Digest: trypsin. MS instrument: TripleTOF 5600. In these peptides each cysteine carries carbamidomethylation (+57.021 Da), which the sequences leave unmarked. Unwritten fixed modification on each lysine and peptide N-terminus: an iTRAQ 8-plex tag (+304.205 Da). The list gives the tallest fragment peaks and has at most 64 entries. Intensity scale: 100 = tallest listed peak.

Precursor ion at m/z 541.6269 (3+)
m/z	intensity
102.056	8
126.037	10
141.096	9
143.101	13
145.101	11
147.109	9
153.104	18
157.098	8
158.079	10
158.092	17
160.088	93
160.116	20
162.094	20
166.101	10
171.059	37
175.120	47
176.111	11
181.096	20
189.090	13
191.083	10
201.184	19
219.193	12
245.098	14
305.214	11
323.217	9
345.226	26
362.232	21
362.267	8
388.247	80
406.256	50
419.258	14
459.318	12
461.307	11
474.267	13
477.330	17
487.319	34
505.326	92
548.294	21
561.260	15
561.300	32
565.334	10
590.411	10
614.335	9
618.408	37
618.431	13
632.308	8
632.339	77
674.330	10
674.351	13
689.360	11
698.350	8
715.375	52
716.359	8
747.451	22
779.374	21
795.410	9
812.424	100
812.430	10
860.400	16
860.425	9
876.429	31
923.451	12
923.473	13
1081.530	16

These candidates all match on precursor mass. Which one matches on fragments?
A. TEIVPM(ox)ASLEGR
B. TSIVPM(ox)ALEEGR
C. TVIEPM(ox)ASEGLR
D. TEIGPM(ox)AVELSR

The answer is TVIEPM(ox)ASEGLR, option C. Matching b and y ions: 9 for A, 4 for B, 11 for C and 2 for D.

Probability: 99%
Peak identities:
812.424 → y8-CH4SO
505.326 → b2
632.339 → y6
715.375 → y7-CH4SO
406.256 → b1
175.120 → y1
618.408 → b3
487.319 → b2-H2O
561.300 → y5
876.429 → y8
345.226 → y3
747.451 → b4
779.374 → y7
477.330 → a2
158.092 → y1-NH3
474.267 → y4
305.214 → cleaved tag
590.411 → a3
614.335 → y6-H2O
102.056 → imm. E